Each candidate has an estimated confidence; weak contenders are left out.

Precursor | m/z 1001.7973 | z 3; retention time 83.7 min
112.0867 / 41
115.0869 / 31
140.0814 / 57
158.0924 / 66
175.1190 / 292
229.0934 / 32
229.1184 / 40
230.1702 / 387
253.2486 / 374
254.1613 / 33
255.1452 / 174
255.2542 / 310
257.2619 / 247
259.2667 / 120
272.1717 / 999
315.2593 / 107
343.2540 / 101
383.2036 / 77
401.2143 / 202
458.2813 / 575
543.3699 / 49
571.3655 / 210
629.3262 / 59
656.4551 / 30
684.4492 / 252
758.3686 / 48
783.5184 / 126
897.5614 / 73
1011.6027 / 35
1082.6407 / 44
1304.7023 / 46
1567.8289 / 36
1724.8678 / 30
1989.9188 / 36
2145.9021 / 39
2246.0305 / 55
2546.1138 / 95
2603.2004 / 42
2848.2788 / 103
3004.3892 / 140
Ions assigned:
272.1717  y2
458.2813  b2
230.1702  intact tag
175.1190  y1
684.4492  b4
571.3655  b3
401.2143  y3
255.1452  y2-NH3
783.5184  b5
315.2593  a1
343.2540  b1
2546.1138  y22
383.2036  y3-H2O
897.5614  b6
158.0924  y1-NH3
629.3262  y5
2246.0305  b18
543.3699  a3
758.3686  y6
1304.7023  b10
1082.6407  b8
2603.2004  b21
112.0867  immonium R-NH3
229.1184  internal DI
1011.6027  b7
254.1613  y2-H2O
229.0934  internal NN
1724.8678  b13
656.4551  a4
Possible identities:
1. [+229.1629]-IDILVNNAAEQYEC[+45.9877]GSVEEIDEPR, carrying a sodium ion in place of a proton (+21.982 Da) at an undetermined site | low, 40%
Precursor neutral mass: 3002.370 Da

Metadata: The sample was taken from Lathyrus oleraceus subsp. oleraceus. Sample conditions: material: seed protein isolate. For digestion, trypsin was used. Instrument of acquisition: Q Exactive.